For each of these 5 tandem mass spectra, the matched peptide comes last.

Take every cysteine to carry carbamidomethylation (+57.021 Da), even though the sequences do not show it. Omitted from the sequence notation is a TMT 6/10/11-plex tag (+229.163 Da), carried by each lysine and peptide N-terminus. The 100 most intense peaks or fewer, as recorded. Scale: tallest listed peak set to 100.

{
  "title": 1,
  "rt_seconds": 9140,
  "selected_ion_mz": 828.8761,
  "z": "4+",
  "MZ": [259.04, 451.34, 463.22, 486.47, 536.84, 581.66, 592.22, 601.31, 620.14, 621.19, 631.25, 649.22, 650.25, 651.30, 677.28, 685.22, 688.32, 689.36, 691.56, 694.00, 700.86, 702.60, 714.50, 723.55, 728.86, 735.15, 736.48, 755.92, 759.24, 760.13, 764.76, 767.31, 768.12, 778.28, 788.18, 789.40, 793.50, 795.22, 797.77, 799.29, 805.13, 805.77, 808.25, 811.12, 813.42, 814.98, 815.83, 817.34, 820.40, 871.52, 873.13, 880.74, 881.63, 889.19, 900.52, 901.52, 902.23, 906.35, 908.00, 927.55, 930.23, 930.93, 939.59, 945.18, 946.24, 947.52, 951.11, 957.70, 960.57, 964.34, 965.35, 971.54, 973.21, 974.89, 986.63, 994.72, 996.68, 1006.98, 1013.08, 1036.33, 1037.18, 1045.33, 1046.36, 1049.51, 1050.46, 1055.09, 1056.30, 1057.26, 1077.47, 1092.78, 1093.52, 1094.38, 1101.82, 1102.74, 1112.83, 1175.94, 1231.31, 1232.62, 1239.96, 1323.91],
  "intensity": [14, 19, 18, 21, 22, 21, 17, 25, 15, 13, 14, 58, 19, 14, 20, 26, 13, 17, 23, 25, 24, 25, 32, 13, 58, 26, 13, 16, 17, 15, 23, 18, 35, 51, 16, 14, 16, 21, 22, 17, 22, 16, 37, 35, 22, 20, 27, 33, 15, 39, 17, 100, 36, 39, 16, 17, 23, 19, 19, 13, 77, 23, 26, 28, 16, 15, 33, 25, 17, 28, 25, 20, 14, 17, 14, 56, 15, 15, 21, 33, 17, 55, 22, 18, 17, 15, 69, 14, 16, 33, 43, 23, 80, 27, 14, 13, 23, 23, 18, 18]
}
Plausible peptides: {"AVNSLGEATCTAELIVETMEEGEGEGEEE": "fairly high"}
Elemental formula: C132[13C]4H219N32[15N]O58S2
Monoisotopic mass: 3311.4748 Da
Error: +0.2 ppm
Precursor neutral mass: 3311.475 Da
Peak labels:
b15++	880.74
b19-H2O++	1101.82
b16++	930.23
y6	649.22
b17++	994.72
b18++	1045.33
y7	778.28
y10	1093.52
b15-H2O++	871.52
b18-H2O++	1036.33
b5	714.50
y9	964.34
b4	601.31
b10	1232.62
y10 iso1	1094.38
b8	971.54
y6 iso1	650.25
y4	463.22
y5	592.22
b7	900.52
y6-H2O	631.25

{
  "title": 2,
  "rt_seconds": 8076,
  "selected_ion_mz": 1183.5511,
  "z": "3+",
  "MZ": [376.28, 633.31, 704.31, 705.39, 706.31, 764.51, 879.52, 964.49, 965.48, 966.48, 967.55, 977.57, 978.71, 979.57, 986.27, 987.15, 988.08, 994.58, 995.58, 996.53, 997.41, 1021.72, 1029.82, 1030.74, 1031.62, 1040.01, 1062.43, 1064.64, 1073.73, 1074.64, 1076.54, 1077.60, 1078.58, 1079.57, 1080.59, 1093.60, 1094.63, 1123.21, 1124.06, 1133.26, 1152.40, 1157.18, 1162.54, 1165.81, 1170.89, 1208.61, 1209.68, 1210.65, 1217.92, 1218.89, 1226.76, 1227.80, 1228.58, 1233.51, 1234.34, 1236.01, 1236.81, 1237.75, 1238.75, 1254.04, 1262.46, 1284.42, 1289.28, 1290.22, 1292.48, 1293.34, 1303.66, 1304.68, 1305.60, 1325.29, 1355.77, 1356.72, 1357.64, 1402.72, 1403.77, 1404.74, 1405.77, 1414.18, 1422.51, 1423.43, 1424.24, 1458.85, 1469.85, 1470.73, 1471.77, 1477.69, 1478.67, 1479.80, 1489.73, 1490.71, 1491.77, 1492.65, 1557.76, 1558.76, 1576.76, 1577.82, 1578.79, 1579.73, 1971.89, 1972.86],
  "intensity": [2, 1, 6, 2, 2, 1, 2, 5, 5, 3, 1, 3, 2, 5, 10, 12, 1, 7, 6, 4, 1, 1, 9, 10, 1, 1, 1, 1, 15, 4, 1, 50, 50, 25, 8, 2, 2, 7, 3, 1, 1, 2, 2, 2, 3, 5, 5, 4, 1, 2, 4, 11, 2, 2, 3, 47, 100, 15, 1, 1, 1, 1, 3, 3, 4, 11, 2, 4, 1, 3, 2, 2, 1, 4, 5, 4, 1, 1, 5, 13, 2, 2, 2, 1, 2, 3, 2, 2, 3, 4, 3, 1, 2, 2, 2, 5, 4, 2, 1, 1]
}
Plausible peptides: {"NCEAPYIPEVSSPTDTSN[+0.9840]FDVDDDCLK isolated at M+1": "fairly high"}
Elemental formula: C145[13C]8H233N33[15N]2O57S2
Monoisotopic mass: 3546.6060 Da
Precursor neutral mass: 3547.631 Da (M+1 peak)
Peak labels:
b7	1077.60
y20++	1236.01
y17++	1073.73
y20-NH3++ or b20++	1227.80
y15++	986.27
b17-H2O++	1030.74
y16++	1029.82
y6	994.58
y18++	1123.21
b4	704.31
y6 iso1	995.58
y8	1208.61
b6	964.49
b26-H2O++	1577.82
b10	1402.72
b11	1489.73
b9	1303.66
y7	1093.60
b12	1576.76
b4 iso1	705.39
y7 iso1	1094.63
y15 iso1	1972.86
y15	1971.89

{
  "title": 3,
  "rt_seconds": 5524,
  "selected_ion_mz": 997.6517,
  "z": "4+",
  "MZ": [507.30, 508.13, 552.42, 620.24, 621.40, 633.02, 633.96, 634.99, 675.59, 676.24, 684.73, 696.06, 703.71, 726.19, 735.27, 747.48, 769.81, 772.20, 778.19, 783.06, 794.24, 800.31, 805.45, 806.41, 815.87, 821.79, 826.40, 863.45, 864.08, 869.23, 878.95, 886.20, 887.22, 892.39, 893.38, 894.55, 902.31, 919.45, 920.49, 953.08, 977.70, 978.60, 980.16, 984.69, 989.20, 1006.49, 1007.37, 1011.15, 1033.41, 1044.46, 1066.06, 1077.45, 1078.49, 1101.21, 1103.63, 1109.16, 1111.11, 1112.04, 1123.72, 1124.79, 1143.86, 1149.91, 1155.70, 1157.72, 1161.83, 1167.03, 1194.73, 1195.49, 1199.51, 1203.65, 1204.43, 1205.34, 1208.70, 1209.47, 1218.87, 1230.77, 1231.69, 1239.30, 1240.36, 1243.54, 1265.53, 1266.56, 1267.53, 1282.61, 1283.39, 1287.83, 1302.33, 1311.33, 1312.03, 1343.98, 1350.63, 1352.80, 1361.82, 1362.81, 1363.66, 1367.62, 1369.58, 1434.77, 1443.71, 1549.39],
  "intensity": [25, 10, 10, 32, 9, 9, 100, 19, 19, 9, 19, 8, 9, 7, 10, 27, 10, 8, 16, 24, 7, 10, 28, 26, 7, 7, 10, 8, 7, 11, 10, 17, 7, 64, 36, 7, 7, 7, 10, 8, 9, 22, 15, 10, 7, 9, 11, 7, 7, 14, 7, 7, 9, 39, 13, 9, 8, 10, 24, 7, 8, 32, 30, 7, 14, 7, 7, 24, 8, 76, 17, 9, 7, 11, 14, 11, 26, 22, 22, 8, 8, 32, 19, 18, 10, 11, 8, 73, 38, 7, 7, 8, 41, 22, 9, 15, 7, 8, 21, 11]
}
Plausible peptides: {"VCECNPNYTGSACDCSLDTSTCEASNGQICN[+0.9840]GR": "fairly high"}
Elemental formula: C150[13C]4H244N47[15N]O64S6
Monoisotopic mass: 3986.5743 Da
Error: +0.9 ppm
Precursor neutral mass: 3986.578 Da
Peak labels:
b8++	633.96
y21++	1203.65
y24++	1311.33
b5	892.39
y25++	1361.82
b5 iso1	893.38
b8	1266.56
y5	620.24
y7	805.45
y4	507.30
y20++	1123.72
y22++	1239.30
b8 iso1	1267.53
y23++	1282.61
y16++	886.20
b4 or y14++	778.19
b9	1367.62
b7	1103.63
y4 iso1	508.13
y5 iso1	621.40
y9	1006.49
b9-NH3	1350.63
y10	1077.45
y19++	1066.06
y8	919.45
b18++	1167.03
y8-NH3	902.31
b19-H2O++	1208.70

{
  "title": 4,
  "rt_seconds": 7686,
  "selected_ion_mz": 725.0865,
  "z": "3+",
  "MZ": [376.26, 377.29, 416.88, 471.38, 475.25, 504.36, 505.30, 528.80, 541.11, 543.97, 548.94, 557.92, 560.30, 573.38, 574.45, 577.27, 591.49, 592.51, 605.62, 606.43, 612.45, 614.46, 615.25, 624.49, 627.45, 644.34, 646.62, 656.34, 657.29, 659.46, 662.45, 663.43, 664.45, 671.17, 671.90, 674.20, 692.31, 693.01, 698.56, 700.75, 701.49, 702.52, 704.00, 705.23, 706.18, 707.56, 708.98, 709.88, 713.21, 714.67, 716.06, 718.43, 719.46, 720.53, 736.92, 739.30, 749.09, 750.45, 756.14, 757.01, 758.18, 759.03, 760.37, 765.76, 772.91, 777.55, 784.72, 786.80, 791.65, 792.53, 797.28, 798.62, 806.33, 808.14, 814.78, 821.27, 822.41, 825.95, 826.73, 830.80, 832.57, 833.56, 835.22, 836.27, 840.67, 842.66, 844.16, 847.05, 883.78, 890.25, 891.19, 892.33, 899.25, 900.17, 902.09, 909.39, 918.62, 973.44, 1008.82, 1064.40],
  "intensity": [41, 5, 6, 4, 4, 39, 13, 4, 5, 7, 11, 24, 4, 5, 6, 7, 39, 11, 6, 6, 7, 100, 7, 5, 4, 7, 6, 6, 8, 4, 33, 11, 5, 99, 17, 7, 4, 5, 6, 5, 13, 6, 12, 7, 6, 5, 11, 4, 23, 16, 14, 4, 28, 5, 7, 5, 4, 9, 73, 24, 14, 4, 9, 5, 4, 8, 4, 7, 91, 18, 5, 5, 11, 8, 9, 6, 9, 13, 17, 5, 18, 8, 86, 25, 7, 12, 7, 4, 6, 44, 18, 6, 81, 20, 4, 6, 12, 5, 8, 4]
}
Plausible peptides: {"EQHIETFLILGASQK isolated at M+1": "high"}
Elemental formula: C93[13C]8H164N22[15N]2O28
Monoisotopic mass: 2171.2356 Da
Precursor neutral mass: 2172.238 Da (M+1 peak)
Peak labels:
b8++	614.46
b9++	671.17
b12++	791.65
b13++	835.22
b14++	899.25
b11++	756.14
b14-H2O++	890.25
y1	376.26
y2	504.36
y3	591.49
y4	662.45
y5	719.46
b7++	557.92
y6	832.57
b13-H2O++	825.95
y5-H2O	701.49
y2 iso1	505.30
y4 iso1	663.43
b7-H2O++	548.94
y3 iso1	592.51
y6 iso1	833.56
y3-H2O	573.38
y5 iso1	720.53
y1 iso1	377.29

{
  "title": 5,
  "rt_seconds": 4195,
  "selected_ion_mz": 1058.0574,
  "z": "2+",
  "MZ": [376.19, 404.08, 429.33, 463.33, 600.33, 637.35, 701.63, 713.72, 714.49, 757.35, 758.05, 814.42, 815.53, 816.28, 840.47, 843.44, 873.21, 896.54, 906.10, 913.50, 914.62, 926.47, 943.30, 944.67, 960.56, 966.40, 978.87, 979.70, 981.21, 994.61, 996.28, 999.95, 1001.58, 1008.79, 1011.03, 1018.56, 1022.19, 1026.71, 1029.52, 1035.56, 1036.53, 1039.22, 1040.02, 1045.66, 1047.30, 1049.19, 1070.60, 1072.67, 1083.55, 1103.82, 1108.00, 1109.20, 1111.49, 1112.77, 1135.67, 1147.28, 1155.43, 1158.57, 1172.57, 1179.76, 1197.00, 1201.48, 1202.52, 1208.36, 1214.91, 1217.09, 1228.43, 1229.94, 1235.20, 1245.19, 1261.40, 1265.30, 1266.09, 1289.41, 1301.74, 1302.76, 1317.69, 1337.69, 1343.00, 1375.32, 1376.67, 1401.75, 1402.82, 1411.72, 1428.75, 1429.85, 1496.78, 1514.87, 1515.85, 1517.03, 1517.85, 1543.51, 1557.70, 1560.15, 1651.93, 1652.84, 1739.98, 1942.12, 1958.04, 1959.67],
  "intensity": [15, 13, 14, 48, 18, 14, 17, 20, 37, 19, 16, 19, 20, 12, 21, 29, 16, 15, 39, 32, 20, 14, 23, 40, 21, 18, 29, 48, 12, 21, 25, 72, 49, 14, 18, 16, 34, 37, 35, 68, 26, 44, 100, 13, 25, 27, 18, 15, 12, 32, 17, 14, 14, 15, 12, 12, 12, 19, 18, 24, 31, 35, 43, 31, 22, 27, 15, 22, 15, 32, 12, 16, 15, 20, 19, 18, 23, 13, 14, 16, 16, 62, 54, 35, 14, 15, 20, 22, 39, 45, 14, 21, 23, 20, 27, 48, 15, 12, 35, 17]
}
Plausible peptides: {"AQEQQQQMAELHSK isolated at M+1": "fairly high"}
Elemental formula: C83[13C]8H150N24[15N]2O29S
Monoisotopic mass: 2113.0992 Da
Precursor neutral mass: 2114.100 Da (M+1 peak)
Peak labels:
b10	1401.75
b10 iso1	1402.82
y2	463.33
b8	1201.48
y6	913.50
y12++	843.44
b12	1651.93
b11	1514.87
b11-H2O	1496.78
y6 iso1	914.62
b5	814.42
y8	1172.57
y3	600.33
b7	1070.60
y6-NH3	896.54
y10 iso1	1429.85
y1	376.19
y10	1428.75
b2	429.33

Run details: Taxon: Homo sapiens. Peptides were produced with trypsin as the protease. Peptides were fragmented with CID and the spectra were recorded on Orbitrap Fusion. MS2 resolution: low (0.5 m/z tolerance).